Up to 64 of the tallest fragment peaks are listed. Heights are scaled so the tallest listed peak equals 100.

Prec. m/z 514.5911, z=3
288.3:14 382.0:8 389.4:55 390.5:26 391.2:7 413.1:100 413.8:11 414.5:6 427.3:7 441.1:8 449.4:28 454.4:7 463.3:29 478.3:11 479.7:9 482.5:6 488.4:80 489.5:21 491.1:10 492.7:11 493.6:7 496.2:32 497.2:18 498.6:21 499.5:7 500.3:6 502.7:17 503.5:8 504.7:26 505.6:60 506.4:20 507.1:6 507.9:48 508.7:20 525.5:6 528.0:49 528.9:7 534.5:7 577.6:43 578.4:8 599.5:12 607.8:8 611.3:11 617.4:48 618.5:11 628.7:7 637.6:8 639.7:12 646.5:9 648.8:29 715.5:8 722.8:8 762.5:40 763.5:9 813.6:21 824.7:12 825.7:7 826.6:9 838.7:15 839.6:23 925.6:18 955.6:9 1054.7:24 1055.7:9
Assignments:
| m/z | ion |
|---|---|
| 288.3 | y2 |
| 389.4 | y3 |
| 454.4 | b7-H2O 2+ |
| 463.3 | b7 2+ |
| 488.4 | y4 |
| 489.5 | y4 isotope |
| 528.0 | b8 2+ |
| 577.6 | b9 2+ |
| 599.5 | y5-H2O |
| 617.4 | y5 |
| 618.5 | y5 isotope |
| 648.8 | y10 2+ |
| 762.5 | b6 |
| 763.5 | b6 isotope |
| 925.6 | b7 |
| 1054.7 | b8 |
| 1055.7 | b8 isotope |
Putative peptide: VFRDDEYEVTLR 99%
Theoretical neutral mass: 1540.7522 Da; Share of listed intensity explained: 40%; Bond coverage: 6 of 11; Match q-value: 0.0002; Organism: Selaginella moellendorffii

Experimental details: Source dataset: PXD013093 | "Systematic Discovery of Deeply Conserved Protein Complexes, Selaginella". Sample from Selaginella moellendorffii. Conditions of this sample: run type: fraction series; material: green tissue; extract: native protein extract, size exclusion chromatography; fraction: SEC fraction 03. The enzyme used for digestion was trypsin. Instrument: Orbitrap Fusion Lumos. The fragment scans are low resolution (about ±0.5 m/z).